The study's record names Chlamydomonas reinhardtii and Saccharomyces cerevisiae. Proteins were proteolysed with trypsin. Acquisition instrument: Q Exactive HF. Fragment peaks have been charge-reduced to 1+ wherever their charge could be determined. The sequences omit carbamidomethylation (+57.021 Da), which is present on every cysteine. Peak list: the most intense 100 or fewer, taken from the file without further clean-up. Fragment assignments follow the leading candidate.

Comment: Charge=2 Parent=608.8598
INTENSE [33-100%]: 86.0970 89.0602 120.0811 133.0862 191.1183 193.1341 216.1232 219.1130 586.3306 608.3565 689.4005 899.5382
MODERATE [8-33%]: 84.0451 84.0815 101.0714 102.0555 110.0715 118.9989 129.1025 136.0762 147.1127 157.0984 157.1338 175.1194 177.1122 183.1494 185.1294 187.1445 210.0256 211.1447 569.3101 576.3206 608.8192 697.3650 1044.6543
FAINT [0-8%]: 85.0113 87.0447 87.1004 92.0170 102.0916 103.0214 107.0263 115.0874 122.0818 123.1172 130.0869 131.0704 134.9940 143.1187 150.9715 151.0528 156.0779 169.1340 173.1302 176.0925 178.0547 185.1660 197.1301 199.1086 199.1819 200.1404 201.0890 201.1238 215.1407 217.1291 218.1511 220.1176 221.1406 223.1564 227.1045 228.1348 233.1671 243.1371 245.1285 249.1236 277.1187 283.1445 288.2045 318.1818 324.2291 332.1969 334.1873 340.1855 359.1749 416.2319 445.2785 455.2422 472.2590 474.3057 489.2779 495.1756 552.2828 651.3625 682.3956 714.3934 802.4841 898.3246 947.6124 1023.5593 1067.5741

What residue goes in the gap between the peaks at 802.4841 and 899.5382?
The residue matching the gap of 97.0541 is proline (P), residue mass 97.0528.

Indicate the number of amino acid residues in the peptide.
11 amino acid residues.

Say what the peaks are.
147.1127 -> y1 +K, 218.1511 -> y2 +A, 445.2785 -> y4 +NI, 576.3206 -> y5 +M, 689.4005 -> y6 +L, 802.4841 -> y7 +I, 899.5382 -> y8 +P, 219.1130 -> b2 +AF, 318.1818 -> b3 +V, 129.1025 -> y1-H2O, 130.0869 -> y1-NH3, 200.1404 -> y2-H2O, 201.1238 -> y2-NH3, 191.1183 -> a2, 324.2291 -> internal-PIL, 359.1749 -> internal-LMN, 472.2590 -> internal-ILMN, 569.3101 -> internal-PILMN, 682.3956 -> internal-PILMNI, 84.0815 -> immonium K-NH3, 86.0970 -> immonium L/I, 120.0811 -> immonium F, 87.1004 -> immonium L/I iso1, 220.1176 -> b2 iso1

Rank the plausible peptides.
1. AFVPILMNIAK (near certain)

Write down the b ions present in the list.
b2 and b3.

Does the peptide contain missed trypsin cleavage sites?
No, none.

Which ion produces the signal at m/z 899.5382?
m/z 899.5382 = y8; the last 8 residues (PILMNIAK), charge 1+.